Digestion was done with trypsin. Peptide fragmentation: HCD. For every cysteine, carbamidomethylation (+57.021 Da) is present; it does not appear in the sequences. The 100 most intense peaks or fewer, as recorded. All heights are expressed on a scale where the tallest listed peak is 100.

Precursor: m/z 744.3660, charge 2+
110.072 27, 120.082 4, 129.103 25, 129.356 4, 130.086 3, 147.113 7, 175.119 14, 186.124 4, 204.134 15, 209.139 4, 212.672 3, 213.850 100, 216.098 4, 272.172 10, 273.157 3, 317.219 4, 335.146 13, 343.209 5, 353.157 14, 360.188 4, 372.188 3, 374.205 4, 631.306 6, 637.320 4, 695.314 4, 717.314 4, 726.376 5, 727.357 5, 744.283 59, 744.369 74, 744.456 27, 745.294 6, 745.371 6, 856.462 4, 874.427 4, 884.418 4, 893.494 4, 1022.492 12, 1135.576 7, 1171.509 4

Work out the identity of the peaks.
y1 (147.113), y2 (204.134), y3 (317.219), y9 (1022.492), y10 (1135.576), b2 (216.098), b3 (353.157), b6 (695.314), b10 (1171.509), y1-H2O (129.103), y1-NH3 (130.086), y2-H2O (186.124), b3-H2O (335.146), p 2+ (744.369), immonium H (110.072), immonium F (120.082)

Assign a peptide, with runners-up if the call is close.
SQHLDNFSNQIGK (confidence 0.99)

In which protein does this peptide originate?
Coagulation factor V (F5, P12259, Homo sapiens), residues 377 to 389.

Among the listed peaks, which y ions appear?
y1, y2, y3, y9 and y10.